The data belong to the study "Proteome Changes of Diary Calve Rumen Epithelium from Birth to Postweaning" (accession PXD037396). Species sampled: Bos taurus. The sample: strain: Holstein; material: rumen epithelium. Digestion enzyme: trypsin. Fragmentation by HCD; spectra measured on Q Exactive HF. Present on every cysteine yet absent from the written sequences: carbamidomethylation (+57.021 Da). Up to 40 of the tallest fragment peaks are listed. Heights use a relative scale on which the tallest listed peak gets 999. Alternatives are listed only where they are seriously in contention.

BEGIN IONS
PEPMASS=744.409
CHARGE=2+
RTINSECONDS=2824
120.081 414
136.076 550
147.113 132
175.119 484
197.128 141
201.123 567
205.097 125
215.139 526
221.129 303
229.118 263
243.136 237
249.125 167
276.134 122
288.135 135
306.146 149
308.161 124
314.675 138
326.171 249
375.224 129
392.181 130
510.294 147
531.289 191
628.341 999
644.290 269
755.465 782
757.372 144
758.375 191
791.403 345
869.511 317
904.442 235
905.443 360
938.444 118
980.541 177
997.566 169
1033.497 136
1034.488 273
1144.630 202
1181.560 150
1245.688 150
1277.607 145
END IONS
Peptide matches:
- ELTFQNPGLIEVK [0.99]
Backbone bonds with an ion: 7 of 12 | From protein: LRR binding FLII interacting protein 1 (LRRFIP1, A0A3Q1MHP5) | Protein positions: 881-893 | Organism: Bos taurus | Neutral mass: 1486.803 Da
Peak annotations:
| m/z | ion |
|---|---|
| 147.113 | y1 |
| 375.224 | y3 |
| 755.465 | y7 |
| 869.511 | y8 |
| 997.566 | y9 |
| 1144.630 | y10 |
| 1245.688 | y11 |
| 243.136 | b2 |
| 980.541 | y9-NH3 |
| 326.171 | b3-H2O |
| 215.139 | a2 |
| 510.294 | internal PGLIE |
| 120.081 | Imm-F |